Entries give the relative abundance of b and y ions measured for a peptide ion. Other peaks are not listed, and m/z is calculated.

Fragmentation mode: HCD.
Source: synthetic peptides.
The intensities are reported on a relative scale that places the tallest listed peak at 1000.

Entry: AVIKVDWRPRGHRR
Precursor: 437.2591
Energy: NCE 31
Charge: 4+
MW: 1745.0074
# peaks
> 667.869 30 = y10²⁺
> 626.387 140 = b6
> 560.821 90 = y8²⁺
> 558.997 60 = y13³⁺
> 525.975 830 = y12³⁺
> 511.360 20 = b5
> 488.280 440 = y11³⁺
> 468.279 60 = y3
> 445.582 90 = y10³⁺
> 412.559 20 = y9³⁺
> 389.731 60 = y6²⁺
> 374.216 1000 = y8³⁺
> 284.197 10 = b3
> 260.156 20 = y6³⁺
> 175.119 360 = y1
> 171.113 120 = b2

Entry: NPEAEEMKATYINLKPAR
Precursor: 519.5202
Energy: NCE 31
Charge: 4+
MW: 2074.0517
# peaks
> 1101.488 10 = b10
> 1075.626 10 = y9
> 1000.440 20 = b9
> 974.578 20 = y8
> 929.403 20 = b8
> 811.515 70 = y7
> 746.343 30 = b13²⁺
> 698.431 290 = y6
> 654.344 40 = y17³⁺
> 632.779 70 = b11²⁺
> 584.388 110 = y5
> 578.978 10 = y15³⁺
> 578.291 40 = b15³⁺
> 573.835 270 = y10²⁺
> 551.248 20 = b10²⁺
> 538.317 140 = y9²⁺
> 487.793 60 = y8²⁺
> 471.304 1000 = y4
> 465.205 20 = b8²⁺
> 406.261 40 = y7²⁺
> 349.719 20 = y6²⁺
> 343.209 100 = y3
> 292.698 20 = y5²⁺
> 236.156 130 = y4²⁺
> 175.119 20 = y1

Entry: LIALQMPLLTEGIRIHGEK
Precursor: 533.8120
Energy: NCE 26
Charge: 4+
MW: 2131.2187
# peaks
> 880.532 30 = b8
> 861.472 110 = y15²⁺
> 797.443 200 = y14²⁺
> 767.448 20 = b7
> 731.922 1000 = y13²⁺
> 683.396 140 = y12²⁺
> 670.396 120 = b6
> 636.024 20 = y17³⁺
> 626.854 330 = y11²⁺
> 612.345 30 = y16³⁺
> 574.650 20 = y15³⁺
> 570.312 220 = y10²⁺
> 539.355 170 = b5
> 531.964 30 = y14³⁺
> 519.788 40 = y9²⁺
> 488.284 440 = y13³⁺
> 455.267 40 = y8²⁺
> 411.297 50 = b4
> 380.544 10 = y10³⁺
> 333.177 20 = y3
> 298.213 80 = b3
> 227.175 120 = b2
> 147.113 20 = y1

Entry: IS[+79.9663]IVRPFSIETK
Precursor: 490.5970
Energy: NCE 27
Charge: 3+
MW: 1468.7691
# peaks
> 980.497 30 = b8
> 821.440 120 = y7
> 724.388 20 = y6
> 678.850 1000 = y11²⁺
> 611.815 20 = b10²⁺
> 595.351 870 = y10²⁺
> 577.319 80 = y5
> 538.809 710 = y9²⁺
> 490.752 80 = b8²⁺
> 489.274 220 = y8²⁺
> 411.224 50 = y7²⁺
> 377.203 90 = y3
> 325.175 30 = b5²⁺
> 281.090 170 = b2
> 248.160 850 = y2
> 147.113 220 = y1

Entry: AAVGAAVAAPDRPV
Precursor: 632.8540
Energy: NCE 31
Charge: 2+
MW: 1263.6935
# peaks
> 1050.569 20 = b12
> 1023.558 280 = y11
> 966.537 120 = y10
> 895.500 450 = y9
> 824.462 530 = y8
> 725.394 1000 = y7
> 682.388 40 = b9
> 654.357 580 = y6
> 611.351 110 = b8
> 583.320 610 = y5
> 561.817 20 = y12²⁺
> 540.314 130 = b7
> 512.283 120 = y11²⁺
> 486.267 20 = y4
> 441.246 410 = b6
> 371.240 70 = y3
> 370.208 250 = b5
> 299.171 220 = b4
> 242.150 90 = b3
> 215.139 50 = y2
> 143.081 60 = b2

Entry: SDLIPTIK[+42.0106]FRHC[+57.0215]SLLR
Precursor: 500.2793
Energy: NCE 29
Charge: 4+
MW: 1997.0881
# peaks
> 785.438 450 = y12²⁺
> 736.911 370 = y11²⁺
> 686.388 310 = y10²⁺
> 648.350 20 = y5
> 629.846 170 = y9²⁺
> 561.656 40 = y13³⁺
> 544.793 100 = y8²⁺
> 523.961 1000 = y12³⁺
> 491.610 20 = y11³⁺
> 471.259 20 = y7²⁺
> 457.927 20 = y10³⁺
> 429.234 20 = b4
> 316.150 190 = b3
> 203.066 100 = b2
> 175.119 20 = y1

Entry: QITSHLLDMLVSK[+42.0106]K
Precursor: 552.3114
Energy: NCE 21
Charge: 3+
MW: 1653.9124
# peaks
> 1152.608 20 = b10
> 1039.524 80 = b9
> 975.554 90 = y8
> 908.484 60 = b8
> 862.470 240 = y7
> 793.457 20 = b7
> 763.934 60 = y13²⁺
> 747.443 130 = y6
> 707.392 670 = y12²⁺
> 680.373 10 = b6
> 656.868 50 = y11²⁺
> 626.342 50 = b11²⁺
> 616.403 350 = y5
> 613.352 30 = y10²⁺
> 576.808 140 = b10²⁺
> 567.289 30 = b5
> 544.823 50 = y9²⁺
> 520.266 120 = b9²⁺
> 503.319 1000 = y4
> 454.745 90 = b8²⁺
> 431.739 10 = y7²⁺
> 430.230 50 = b4
> 404.250 430 = y3
> 397.232 70 = b7²⁺
> 374.225 90 = y6²⁺
> 340.690 50 = b6²⁺
> 317.218 50 = y2
> 308.705 100 = y5²⁺
> 252.163 140 = y4²⁺
> 242.150 80 = b2
> 147.113 30 = y1

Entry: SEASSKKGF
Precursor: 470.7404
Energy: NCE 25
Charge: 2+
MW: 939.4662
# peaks
> 724.399 1000 = y7
> 718.373 90 = b7
> 653.362 400 = y6
> 566.330 130 = y5
> 479.298 60 = y4
> 427.224 170 = y8²⁺
> 362.703 760 = y7²⁺
> 351.203 110 = y3
> 288.119 190 = b3
> 223.108 110 = y2
> 217.082 790 = b2
> 166.086 60 = y1

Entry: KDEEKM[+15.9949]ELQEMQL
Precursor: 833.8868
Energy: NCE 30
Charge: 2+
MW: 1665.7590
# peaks
> 1407.613 350 = b11
> 1276.573 363 = b10
> 1165.559 88 = y9
> 1147.530 462 = b9
> 1037.464 88 = y8
> 1019.471 500 = b8
> 906.387 350 = b7
> 777.345 312 = b6
> 768.339 1000 = b12²⁺
> 761.386 88 = y6
> 704.310 925 = b11²⁺
> 648.302 225 = y5
> 638.790 763 = b10²⁺
> 630.309 675 = b5
> 574.269 350 = b9²⁺
> 520.244 150 = y4
> 510.239 100 = b8²⁺
> 502.214 400 = b4
> 391.201 413 = y3
> 373.172 262 = b3
> 260.160 975 = y2
> 244.129 288 = b2
> 132.102 50 = y1

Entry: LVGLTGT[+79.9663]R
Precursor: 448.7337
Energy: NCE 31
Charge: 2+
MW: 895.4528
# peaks
> 783.376 160 = y7
> 684.308 1000 = y6
> 627.286 40 = y5
> 514.202 200 = y4
> 413.154 40 = y3
> 314.147 40 = y5²⁺
> 270.181 250 = b3
> 213.160 500 = b2
> 175.119 220 = y1